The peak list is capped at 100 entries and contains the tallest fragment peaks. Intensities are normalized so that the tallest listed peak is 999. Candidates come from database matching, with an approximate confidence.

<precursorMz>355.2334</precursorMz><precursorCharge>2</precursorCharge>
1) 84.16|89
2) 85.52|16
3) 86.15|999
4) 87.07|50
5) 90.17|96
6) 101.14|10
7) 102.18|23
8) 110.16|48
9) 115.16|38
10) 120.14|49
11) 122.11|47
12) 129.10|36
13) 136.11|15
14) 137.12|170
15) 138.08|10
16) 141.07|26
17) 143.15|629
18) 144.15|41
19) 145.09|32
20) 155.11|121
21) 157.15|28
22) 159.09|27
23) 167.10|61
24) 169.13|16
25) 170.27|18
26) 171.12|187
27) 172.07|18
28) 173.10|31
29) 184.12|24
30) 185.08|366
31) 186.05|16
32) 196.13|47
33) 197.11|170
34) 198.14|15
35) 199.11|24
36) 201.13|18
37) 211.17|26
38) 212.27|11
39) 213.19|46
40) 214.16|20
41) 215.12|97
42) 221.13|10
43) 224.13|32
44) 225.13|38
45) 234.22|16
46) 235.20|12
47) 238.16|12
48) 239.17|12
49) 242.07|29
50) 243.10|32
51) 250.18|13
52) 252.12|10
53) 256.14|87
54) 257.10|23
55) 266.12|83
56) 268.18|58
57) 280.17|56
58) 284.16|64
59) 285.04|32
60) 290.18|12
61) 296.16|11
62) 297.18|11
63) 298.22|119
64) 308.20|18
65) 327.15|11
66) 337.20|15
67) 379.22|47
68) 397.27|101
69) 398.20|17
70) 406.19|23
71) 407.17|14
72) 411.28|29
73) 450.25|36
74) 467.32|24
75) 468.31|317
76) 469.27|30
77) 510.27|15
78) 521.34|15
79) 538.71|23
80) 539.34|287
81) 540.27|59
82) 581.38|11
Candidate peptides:
- VAALGLR[Label:13C(6)15N(4)] - 0.85
Modified residues: a heavy SILAC label on R7
Formula: C25[13C]6H58N6[15N]4O8
Calculated monoisotopic mass: 708.4522 Da
Precursor mass error: +0.1 ppm
Cleavages seen: 4 of 6
From protein: Rab11 family-interacting protein 4 (RAB11FIP4, Q86YS3)
Residues: 41-47
Organism: Homo sapiens
Annotation: immonium L/I at 86.15; a(2) at 143.15; y(1)-H2O at 167.10; b(2) at 171.12; y(1) at 185.08; b(3)-H2O at 224.13; b(3) at 242.07; y(2)-H2O at 280.17; y(2) at 298.22; y(4) at 468.31; y(4) isotope at 469.27; y(5) at 539.34; y(5) isotope at 540.27

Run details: Taxon: Homo sapiens. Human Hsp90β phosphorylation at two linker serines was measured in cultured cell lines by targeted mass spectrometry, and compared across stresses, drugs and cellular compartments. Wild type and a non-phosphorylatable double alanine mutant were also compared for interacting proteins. For these measurements the instrument was Orbitrap Fusion. Fragment m/z values are accurate only to about 0.5.